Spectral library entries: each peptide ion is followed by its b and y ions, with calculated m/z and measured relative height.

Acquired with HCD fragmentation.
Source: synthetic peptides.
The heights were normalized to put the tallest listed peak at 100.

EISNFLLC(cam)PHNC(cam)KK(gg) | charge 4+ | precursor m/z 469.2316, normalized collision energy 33
  243.134/14 [b2]
  261.156/29 [y1]
  330.166/4 [b3]
  389.251/9 [y2]
  400.695/57 [y5²⁺]
  444.209/17 [b4]
  449.222/100 [y6²⁺]
  529.237/42 [y7²⁺]
  549.281/14 [y3]
  585.779/61 [y8²⁺]
  591.277/33 [b5]
  606.298/4 [b10²⁺]
  642.321/18 [y9²⁺]
  663.324/32 [y4]
  715.855/7 [y10²⁺]
  800.383/21 [y5]
  897.436/91 [y6]
  1057.467/5 [y7]

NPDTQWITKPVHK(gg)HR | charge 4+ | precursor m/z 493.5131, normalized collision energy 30
  175.119/16 [y1]
  212.103/6 [b2]
  277.662/8 [y3²⁺]
  312.178/9 [y2]
  327.130/5 [b3]
  346.191/12 [y4²⁺]
  372.884/5 [y8³⁺]
  410.579/9 [y9³⁺]
  444.252/80 [y6²⁺]
  472.605/22 [y10³⁺]
  508.299/21 [y7²⁺]
  515.292/5 [y11³⁺]
  548.974/11 [y12³⁺]
  554.316/19 [y3]
  558.823/100 [y8²⁺]
  587.317/13 [y13³⁺]
  591.301/20 [b10²⁺]
  615.365/51 [y9²⁺]
  619.667/19 [y14³⁺]
  691.375/12 [y4]
  708.405/43 [y10²⁺]
  742.315/4 [b6]
  772.434/10 [y11²⁺]
  822.958/4 [y12²⁺]
  880.471/6 [y13²⁺]
  887.496/34 [y6]

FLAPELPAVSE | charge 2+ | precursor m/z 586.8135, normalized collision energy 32
  148.060/46 [y1]
  235.092/100 [y2]
  261.160/23 [b2]
  332.197/11 [b3]
  502.251/27 [y5]
  558.292/12 [b5]
  671.376/16 [b6]
  839.466/12 [b8]

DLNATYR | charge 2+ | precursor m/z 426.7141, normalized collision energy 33
  175.119/23 [y1]
  229.118/14 [b2]
  338.182/12 [y2]
  343.161/3 [b3]
  439.230/22 [y3]
  510.267/37 [y4]
  624.310/100 [y5]

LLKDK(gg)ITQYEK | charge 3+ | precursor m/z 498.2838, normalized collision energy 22
  147.113/3 [y1]
  227.175/14 [b2]
  276.155/1 [y2]
  334.666/7 [y5²⁺]
  356.721/8 [b5²⁺]
  391.208/2 [y6²⁺]
  413.263/19 [b6²⁺]
  439.219/5 [y3]
  463.787/5 [b7²⁺]
  470.297/2 [b4]
  512.277/4 [y7²⁺]
  527.816/3 [b8²⁺]
  567.277/7 [y4]
  569.791/4 [y8²⁺]
  609.348/1 [b9²⁺]
  633.838/100 [y9²⁺]
  668.325/36 [y5]
  673.869/5 [b10²⁺]
  690.380/75 [y10²⁺]
  712.435/9 [b5]
  781.409/9 [y6]
  825.519/4 [b6]

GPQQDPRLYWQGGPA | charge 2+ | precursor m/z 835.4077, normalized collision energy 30
  155.081/13 [b2]
  187.108/100 [y2]
  244.129/20 [y3]
  283.140/7 [b3]
  301.151/12 [y4]
  411.199/10 [b4]
  429.209/9 [y5]
  526.226/17 [b5]
  685.336/9 [b11²⁺]
  1055.527/11 [b9]
  1144.590/45 [y10]
  1241.606/12 [b10]
  1369.665/13 [b11]
  1387.675/9 [y12]
  1483.708/17 [b13]

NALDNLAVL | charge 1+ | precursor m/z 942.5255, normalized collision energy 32
  186.087/45 [b2]
  231.170/5 [y2]
  299.171/100 [b3]
  414.198/100 [b4]
  528.241/65 [b5]
  641.325/99 [b6]
  712.362/51 [b7]
  811.431/13 [b8]

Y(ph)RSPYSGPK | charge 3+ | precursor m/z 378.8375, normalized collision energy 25
  147.113/7 [y1]
  194.613/3 [y4²⁺]
  244.166/22 [y2]
  292.615/6 [b4²⁺]
  301.187/20 [y3]
  324.671/9 [y6²⁺]
  388.219/100 [y4]
  400.138/18 [b2]
  487.170/99 [b3]
  551.282/20 [y5]
  648.335/6 [y6]
  747.286/8 [b5]

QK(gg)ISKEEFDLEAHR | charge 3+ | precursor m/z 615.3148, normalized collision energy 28
  175.119/36 [y1]
  256.632/7 [y4²⁺]
  312.178/22 [y2]
  313.174/28 [y5²⁺]
  370.688/9 [y6²⁺]
  371.204/15 [b2]
  383.215/67 [y3]
  444.222/17 [y7²⁺]
  484.288/8 [b3]
  508.743/7 [y8²⁺]
  512.258/100 [y4]
  573.265/21 [y9²⁺]
  610.301/40 [b9²⁺]
  625.342/95 [y5]
  637.312/26 [y10²⁺]
  680.828/61 [y11²⁺]
  731.365/7 [b11²⁺]
  737.370/63 [y12²⁺]
  740.369/94 [y6]
  858.439/18 [y13²⁺]
  887.437/67 [y7]
  1016.480/28 [y8]
  1145.522/17 [y9]

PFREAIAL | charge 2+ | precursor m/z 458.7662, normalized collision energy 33
  132.102/61 [y1]
  203.139/42 [y2]
  245.128/2 [b2]
  265.640/5 [b4²⁺]
  301.158/43 [b5²⁺]
  357.700/10 [b6²⁺]
  393.219/4 [b7²⁺]
  401.230/7 [b3]
  530.272/10 [b4]
  601.309/100 [b5]
  714.393/77 [b6]
  785.430/41 [b7]
  819.472/15 [y7]

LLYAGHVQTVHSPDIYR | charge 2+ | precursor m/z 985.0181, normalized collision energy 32
  175.119/16 [y1]
  227.175/24 [b2]
  338.182/8 [y2]
  390.239/11 [b3]
  451.266/47 [y3]
  461.276/2 [b4]
  518.297/2 [b5]
  566.293/3 [y4]
  610.333/3 [b11²⁺]
  655.356/52 [b6]
  657.844/10 [y11²⁺]
  663.346/40 [y5]
  726.373/36 [y12²⁺]
  750.378/57 [y6]
  754.425/37 [b7]
  754.884/36 [y13²⁺]
  759.889/4 [b14²⁺]
  790.402/41 [y14²⁺]
  871.934/57 [y15²⁺]
  882.483/16 [b8]
  887.437/78 [y7]
  928.476/15 [y16²⁺]
  983.531/12 [b9]
  986.505/34 [y8]
  1082.599/14 [b10]
  1087.553/52 [y9]
  1215.612/100 [y10]
  1219.658/19 [b11]
  1306.690/11 [b12]
  1314.680/69 [y11]
  1451.739/17 [y12]
  1508.760/33 [y13]
  1518.770/12 [b14]
  1579.798/17 [y14]
  1631.854/3 [b15]
  1742.861/9 [y15]
  1794.917/3 [b16]